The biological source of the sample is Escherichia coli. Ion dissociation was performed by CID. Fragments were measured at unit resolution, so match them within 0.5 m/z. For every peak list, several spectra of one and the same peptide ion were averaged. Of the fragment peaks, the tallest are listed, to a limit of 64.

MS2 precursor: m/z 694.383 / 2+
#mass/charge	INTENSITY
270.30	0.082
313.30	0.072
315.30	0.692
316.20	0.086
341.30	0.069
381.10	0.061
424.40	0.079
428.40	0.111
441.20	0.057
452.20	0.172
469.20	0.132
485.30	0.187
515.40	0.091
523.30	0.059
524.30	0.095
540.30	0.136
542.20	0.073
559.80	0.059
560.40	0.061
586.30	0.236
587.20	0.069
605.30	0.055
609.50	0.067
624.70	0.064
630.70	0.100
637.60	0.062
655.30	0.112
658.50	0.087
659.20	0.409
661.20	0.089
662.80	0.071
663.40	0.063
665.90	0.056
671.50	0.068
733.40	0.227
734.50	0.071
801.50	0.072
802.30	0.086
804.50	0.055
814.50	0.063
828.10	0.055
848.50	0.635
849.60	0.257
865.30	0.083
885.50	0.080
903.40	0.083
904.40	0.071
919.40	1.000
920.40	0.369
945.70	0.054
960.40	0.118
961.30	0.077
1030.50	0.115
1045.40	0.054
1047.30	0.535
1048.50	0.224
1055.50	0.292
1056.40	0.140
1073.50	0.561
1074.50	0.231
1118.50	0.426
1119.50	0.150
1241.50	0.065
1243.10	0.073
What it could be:
#1 LGVAQADFTGLPAK, probability 0.99
Calculated monoisotopic mass: 1386.7507 Da
Backbone bonds with an ion: 11 of 13
Protein: Chromosome partition protein MukF (mukF, P60293)
Residues: 408-421
Order taken from the database: L1-G2, P12-A13
What each peak is: y3 (315.30) | y4 (428.40) | y5 (485.30) | y6 (586.30) | y7 (733.40) | y8 (848.50) | y9 (919.40) | y10++ (524.30) | y11 (1118.50) | y11++ (559.80) | y12++ (609.50) | b3 (270.30) | b4 (341.30) | b5 (469.20) | b6 (540.30) | b7 (655.30) | b8 (802.30) | b9 (903.40) | b10 (960.40) | b11 (1073.50) | b13 (1241.50) | y10-NH3 (1030.50) | y10-H2O++ (515.40) | b5-NH3 (452.20) | b6-NH3 (523.30) | b9-H2O (885.50) | b11-H2O (1055.50) | a4 (313.30) | a5 (441.20) | y6 M+1 (587.20) | y7 M+1 (734.50) | y8 M+1 (849.60) | y9 M+1 (920.40) | b10 M+1 (961.30) | b11-H2O M+1 (1056.40) | b11 M+1 (1074.50) | y11 M+1 (1119.50)